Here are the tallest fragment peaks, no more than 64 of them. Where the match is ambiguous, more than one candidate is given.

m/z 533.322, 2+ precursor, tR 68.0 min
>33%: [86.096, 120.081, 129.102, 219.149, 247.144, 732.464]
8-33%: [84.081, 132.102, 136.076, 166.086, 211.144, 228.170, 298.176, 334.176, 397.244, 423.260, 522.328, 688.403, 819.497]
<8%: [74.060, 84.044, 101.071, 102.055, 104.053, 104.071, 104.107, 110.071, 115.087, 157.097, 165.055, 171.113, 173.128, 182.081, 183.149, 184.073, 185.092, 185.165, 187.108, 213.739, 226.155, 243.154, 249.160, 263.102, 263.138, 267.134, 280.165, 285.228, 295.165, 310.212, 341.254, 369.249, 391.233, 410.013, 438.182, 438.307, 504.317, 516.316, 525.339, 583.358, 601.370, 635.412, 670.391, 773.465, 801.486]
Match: FVSPLVKYL - 99%
Mods: none
Formula: C54H84N10O12
Theoretical neutral mass: 1064.6270 Da
Matched intensity: 76%
Backbone bonds with an ion: 7 of 8
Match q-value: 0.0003
From protein: Tetraspanin-33 (TSPAN33, Q86UF1)
Location: 17-25
Organism: Homo sapiens
Order taken from the database: F1-V2
Interpreted peaks: y(1) +L = 132.102; y(2) +Y = 295.165; y(3) +K = 423.260; y(4) +V = 522.328; y(5) +L = 635.412; y(6) +P = 732.464; y(7) +S = 819.497; b(2) +FV = 247.144; b(3) +S = 334.176; y(4)-H2O = 504.317; y(7)-H2O = 801.486; a(2) = 219.149; internal SP-CO = 157.097; internal PL-CO = 183.149; internal SP = 185.092; internal VS = 187.108; internal PL = 211.144; internal VK = 228.170; internal SPL-H2O = 280.165; internal SPL = 298.176; internal PLV = 310.212; internal LVK = 341.254; internal VKY = 391.233; internal VSPL = 397.244; internal PLVK = 438.307; internal PLVKY = 601.370; imm(K-NH3) = 84.081; imm(L/I) = 86.096; imm(F) = 120.081; imm(Y) = 136.076

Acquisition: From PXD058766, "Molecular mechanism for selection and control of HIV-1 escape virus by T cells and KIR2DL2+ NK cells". The study covers Homo sapiens and Human immunodeficiency virus 1. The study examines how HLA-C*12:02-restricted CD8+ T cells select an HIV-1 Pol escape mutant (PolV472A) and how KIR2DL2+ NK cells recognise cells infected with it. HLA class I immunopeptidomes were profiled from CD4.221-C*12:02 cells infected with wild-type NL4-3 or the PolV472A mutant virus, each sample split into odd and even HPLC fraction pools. Sample details: strain: CD4.221-C*12:02; material: B lymphoblastoid cells; treatment: HIV-1 NL4-3 PolV472A infection; genotype: virus Pol V472A mutant; time: 3 days post infection; extract: HLA class I peptides (W6/32 immunoprecipitation); fraction: even fraction pool. Digestion enzyme: none used. The data come from Q Exactive HF.